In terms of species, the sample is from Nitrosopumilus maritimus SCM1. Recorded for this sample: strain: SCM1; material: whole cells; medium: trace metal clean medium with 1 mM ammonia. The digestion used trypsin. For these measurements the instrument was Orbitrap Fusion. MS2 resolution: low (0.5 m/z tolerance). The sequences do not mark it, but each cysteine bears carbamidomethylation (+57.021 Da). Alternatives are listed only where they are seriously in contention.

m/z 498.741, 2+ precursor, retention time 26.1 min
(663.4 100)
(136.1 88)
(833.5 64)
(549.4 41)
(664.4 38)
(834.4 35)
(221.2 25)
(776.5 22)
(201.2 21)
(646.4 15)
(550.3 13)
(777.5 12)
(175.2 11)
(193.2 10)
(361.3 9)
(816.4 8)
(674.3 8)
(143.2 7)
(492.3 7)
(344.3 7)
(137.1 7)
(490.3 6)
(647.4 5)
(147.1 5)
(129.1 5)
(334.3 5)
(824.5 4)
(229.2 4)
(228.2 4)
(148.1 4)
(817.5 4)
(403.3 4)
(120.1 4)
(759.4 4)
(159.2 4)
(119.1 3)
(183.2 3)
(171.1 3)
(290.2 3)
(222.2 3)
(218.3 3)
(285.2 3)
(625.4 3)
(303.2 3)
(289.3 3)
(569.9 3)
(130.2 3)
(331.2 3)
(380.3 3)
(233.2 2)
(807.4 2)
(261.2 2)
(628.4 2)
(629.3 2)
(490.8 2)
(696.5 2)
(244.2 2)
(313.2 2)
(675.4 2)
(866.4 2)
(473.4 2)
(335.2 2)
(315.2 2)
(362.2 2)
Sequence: YGINGMWR, probability 0.99
PTMs: none | Chemical formula: C45H65N13O11S | Calculated monoisotopic mass: 995.4647 Da | Matched intensity: 65% | Cleavages seen: 7 of 7 | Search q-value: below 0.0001 | Taxon: Nitrosopumilus maritimus | Precursor neutral mass: 995.467 Da
Fragment assignments: 159.2: W immonium, 175.2: y1, 193.2: a2, 221.2: b2, 334.3: b3, 344.3: y2-NH3, 361.3: y2, 362.2: y2 iso1, 492.3: y3, 549.4: y4, 550.3: y4 iso1, 646.4: y5-NH3, 647.4: y5-NH3 iso1, 663.4: y5, 664.4: y5 iso1, 759.4: y6-NH3, 776.5: y6, 777.5: y6 iso1, 816.4: y7-NH3, 817.5: y7-NH3 iso1, 833.5: y7, 834.4: y7 iso1